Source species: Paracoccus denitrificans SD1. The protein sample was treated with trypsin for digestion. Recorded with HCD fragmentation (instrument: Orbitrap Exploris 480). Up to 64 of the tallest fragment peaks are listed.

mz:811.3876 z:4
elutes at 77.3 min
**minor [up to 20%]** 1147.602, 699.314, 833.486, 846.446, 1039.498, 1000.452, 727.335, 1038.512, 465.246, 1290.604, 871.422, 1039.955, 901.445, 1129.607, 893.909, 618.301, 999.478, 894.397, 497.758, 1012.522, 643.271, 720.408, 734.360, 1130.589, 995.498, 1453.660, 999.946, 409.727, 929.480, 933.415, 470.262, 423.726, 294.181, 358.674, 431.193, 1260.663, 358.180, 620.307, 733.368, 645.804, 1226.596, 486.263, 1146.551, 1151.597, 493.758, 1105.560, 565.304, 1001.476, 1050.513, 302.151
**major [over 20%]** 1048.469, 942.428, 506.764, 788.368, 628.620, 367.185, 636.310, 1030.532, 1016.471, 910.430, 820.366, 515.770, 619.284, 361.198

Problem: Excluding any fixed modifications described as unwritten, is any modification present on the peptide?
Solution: Yes. Reportable: oxidation on M27.

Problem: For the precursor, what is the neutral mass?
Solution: 3241.521 Da, i.e. (m/z − 1.00728) × 4.

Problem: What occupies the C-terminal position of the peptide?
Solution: Arginine, written R.

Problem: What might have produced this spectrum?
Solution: QHLQEPLTTVPDPFGEYGSFGAHNNAM[+15.9949]LR [0.99]

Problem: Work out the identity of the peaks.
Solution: y5-NH3^2 at 302.151, b6-H2O^2 at 358.180, b6-NH3^2 at 358.674, b3-H2O at 361.198, b6^2 at 367.185, b7^2 at 423.726, int(PFGE) at 431.193, b8-H2O^2 at 465.246, b9-H2O^2 at 515.770, b10-H2O^2 at 565.304, b5-H2O at 618.301, b5-NH3 at 619.284, y17^3 at 628.620, b5 at 636.310, int(PDPFGE) at 643.271, y12^2 at 645.804, y19^3 at 699.314, y13^2 at 727.335, b6 at 733.368, y6 at 734.360, y15-CH4SO^2 at 788.368, y15^2 at 820.366, b7 at 846.446, y7 at 871.422, y16^2 at 893.909, y17-CH4SO^2 at 910.430, b8-H2O at 929.480, y17-H2O^2 at 933.415, y17^2 at 942.428, y9 at 999.478, y18^2 at 999.946, y18^2 isotope at 1000.452, y19-CH4SO^2 at 1016.471, b9-H2O at 1030.532, y19-NH3^2 at 1039.955, y19^2 at 1048.469, b10-H2O at 1129.607, b10-NH3 at 1130.589, y10 at 1146.551, b10 at 1147.602, y12-CH4SO at 1226.596, y12 at 1290.604, y13 at 1453.660

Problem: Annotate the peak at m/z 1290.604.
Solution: m/z 1290.604: y12, the last 12 residues (GSFGAHNNAMLR), charge 1+.

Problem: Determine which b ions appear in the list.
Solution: b5, b6, b7 and b10.